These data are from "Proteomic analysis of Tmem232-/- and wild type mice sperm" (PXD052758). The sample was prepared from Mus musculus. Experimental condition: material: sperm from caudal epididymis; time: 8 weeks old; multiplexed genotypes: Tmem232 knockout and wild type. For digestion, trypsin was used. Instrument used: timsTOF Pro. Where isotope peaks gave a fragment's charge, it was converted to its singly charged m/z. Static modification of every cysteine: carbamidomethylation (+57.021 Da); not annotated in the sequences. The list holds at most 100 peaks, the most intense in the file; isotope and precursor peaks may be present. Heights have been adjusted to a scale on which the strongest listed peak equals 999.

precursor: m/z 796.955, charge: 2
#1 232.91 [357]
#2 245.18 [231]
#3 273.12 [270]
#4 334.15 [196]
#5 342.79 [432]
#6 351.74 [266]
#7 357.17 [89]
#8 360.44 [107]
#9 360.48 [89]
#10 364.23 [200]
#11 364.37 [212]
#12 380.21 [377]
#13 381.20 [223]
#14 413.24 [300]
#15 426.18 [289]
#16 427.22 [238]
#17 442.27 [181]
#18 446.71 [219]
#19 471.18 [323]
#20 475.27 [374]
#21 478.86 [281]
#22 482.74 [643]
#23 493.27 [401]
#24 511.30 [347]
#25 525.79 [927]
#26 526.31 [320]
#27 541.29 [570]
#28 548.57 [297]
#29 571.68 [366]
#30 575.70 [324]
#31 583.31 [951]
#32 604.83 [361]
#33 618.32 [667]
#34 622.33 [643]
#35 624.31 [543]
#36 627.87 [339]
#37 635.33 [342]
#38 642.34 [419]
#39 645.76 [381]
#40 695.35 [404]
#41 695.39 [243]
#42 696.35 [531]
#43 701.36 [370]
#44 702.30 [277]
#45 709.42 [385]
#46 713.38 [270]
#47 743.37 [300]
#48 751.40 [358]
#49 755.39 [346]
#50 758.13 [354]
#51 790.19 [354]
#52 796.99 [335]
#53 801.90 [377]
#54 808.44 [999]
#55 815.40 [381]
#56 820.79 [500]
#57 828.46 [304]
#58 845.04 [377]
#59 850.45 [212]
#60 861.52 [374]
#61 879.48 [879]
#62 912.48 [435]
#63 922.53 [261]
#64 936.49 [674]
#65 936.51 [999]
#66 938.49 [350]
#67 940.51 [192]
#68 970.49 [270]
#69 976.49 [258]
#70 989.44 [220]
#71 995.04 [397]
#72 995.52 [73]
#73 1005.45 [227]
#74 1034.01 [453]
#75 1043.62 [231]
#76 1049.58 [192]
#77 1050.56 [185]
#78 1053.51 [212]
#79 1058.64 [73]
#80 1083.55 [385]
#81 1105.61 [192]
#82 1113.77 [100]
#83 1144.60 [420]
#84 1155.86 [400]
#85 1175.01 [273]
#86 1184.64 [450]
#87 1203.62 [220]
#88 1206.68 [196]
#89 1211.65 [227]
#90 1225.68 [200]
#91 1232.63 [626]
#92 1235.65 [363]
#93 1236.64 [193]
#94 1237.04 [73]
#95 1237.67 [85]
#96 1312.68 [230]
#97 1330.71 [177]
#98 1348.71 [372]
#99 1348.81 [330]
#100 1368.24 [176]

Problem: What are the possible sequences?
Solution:
- EHLLMALAGIDALLI: near certain

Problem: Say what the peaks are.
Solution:
245.18 y2
493.27 b4
624.31 b5
695.35 b6
808.44 b7
879.48 b8
936.49 b9
1049.58 b10
1235.65 b12
618.32 b12^2
1348.71 b13
475.27 b4-H2O
1330.71 b13-H2O

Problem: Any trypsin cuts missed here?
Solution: No missed cleavages.

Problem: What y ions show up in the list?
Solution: y2.

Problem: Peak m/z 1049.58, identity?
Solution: m/z 1049.58 is due to b10, that is, the first 10 residues (EHLLMALAGI), charge 1+.

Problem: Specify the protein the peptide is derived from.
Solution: Basement membrane-specific heparan sulfate proteoglycan core protein (Hspg2, Q05793), residues 1075 to 1089.